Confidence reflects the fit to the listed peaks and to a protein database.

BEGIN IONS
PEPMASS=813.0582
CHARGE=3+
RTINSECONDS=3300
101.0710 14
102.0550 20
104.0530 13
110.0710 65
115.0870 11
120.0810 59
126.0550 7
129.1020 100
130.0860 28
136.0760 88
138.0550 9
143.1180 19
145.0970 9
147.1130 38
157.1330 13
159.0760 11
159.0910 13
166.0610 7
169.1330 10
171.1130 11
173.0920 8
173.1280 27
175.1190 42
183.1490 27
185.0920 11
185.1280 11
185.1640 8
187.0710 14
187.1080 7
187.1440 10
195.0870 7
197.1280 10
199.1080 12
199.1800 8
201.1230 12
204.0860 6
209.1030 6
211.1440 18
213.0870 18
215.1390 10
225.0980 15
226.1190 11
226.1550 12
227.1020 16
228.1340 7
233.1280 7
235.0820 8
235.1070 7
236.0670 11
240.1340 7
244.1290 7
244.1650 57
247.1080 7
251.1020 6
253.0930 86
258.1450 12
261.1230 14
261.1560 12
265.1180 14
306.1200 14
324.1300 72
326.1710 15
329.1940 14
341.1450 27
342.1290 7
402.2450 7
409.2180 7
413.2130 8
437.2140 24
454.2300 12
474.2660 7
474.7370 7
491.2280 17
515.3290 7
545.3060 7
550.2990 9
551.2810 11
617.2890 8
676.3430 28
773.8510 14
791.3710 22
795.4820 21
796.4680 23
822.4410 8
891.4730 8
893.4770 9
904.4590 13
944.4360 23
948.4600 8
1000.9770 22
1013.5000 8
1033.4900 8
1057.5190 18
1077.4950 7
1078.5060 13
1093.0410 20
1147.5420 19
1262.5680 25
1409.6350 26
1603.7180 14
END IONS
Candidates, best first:
1. DHAILGNIGHFDNEIDMAGLER (confidence 99%)
Molecular formula: C104H161N31O35S; Calculated mass: 2436.1492 Da; Precursor error: +1.5 ppm; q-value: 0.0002
Ions assigned:
mz,ion
102.0550,imm. E
104.0530,imm. M
110.0710,imm. H
120.0810,imm. F
175.1190,y1
225.0980,a2
235.0820,b2-H2O
253.0930,b2
306.1200,b3-H2O
324.1300,b3
409.2180,b8-NH3^2
437.2140,b4
474.2660,y4
545.3060,y5
550.2990,b5
676.3430,y6
773.8510,y13^2
791.3710,y7
891.4730,b9
904.4590,y8
944.4360,y17^2
1000.9770,y18^2
1033.4900,y9
1057.5190,y19^2
1093.0410,y20^2
1147.5420,y10
1262.5680,y11
1409.6350,y12
1603.7180,y14

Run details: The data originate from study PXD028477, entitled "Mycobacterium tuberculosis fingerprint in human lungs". The study's record names Homo sapiens and Mycobacterium tuberculosis H37Rv. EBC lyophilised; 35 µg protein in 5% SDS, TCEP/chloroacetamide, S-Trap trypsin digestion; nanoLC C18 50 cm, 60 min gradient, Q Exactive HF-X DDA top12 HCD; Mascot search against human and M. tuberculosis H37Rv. The sample: material: exhaled breath condensate; extract: total protein, trypsin digest. Digestion protease: trypsin. What were the spectra measured on? Q Exactive HF-X.